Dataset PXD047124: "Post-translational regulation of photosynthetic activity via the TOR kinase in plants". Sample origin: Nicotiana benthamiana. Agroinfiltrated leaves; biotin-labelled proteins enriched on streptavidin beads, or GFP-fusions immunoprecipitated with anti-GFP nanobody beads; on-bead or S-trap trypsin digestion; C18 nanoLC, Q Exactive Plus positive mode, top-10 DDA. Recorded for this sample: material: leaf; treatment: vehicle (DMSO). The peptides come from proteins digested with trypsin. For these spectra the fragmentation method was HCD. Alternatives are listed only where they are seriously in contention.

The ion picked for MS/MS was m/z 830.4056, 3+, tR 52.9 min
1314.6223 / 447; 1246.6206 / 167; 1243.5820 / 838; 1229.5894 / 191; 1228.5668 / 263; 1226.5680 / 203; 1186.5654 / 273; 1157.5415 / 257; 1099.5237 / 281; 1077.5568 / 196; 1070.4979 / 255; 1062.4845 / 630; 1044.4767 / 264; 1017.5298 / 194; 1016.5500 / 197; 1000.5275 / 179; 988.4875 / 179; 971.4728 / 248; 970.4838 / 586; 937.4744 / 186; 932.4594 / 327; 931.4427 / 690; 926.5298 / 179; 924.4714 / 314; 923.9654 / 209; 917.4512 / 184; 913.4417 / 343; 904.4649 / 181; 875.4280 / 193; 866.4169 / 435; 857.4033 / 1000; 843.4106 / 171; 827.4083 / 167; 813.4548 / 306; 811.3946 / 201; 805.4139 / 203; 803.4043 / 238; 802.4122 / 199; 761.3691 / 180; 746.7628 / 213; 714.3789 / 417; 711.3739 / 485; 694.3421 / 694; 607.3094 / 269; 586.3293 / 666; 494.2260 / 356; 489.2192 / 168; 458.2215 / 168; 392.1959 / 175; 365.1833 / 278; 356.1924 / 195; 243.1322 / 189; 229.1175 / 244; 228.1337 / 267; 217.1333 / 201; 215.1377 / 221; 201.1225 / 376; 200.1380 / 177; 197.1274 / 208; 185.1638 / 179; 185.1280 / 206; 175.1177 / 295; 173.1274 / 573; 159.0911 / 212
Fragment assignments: {"y3 +MSK": 365.1833, "y4 +E": 494.2260, "y5 +L": 607.3094, "y6 +S": 694.3421, "y7 +Y": 857.4033, "y8 +L": 970.4838, "y9 +E": 1099.5237, "y10 +S": 1186.5654, "y11 +G": 1243.5820, "y12 +A": 1314.6223, "b2 +SL": 201.1225, "b9": 931.4427, "b10 +M": 1062.4845, "b12 +LA": 1246.6206, "y11-NH3": 1226.5680, "b9-H2O": 913.4417, "b10-H2O": 1044.4767, "b12-NH3": 1229.5894, "a2": 173.1274, "internal-LA": 185.1280, "internal-EL-CO": 215.1377, "internal-EL": 243.1322}
Match: SLGQETPFAMLAGSELYSLEMSK [99%]
Mods: none | Formula: C109H173N25O37S2 | Monoisotopic mass: 2488.1866 Da | Share of listed intensity explained: 47% | Backbone bonds with an ion: 13 of 22 | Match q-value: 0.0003 | Order not fixed by the main ion series: S1-L2, G3-A9, M21-K23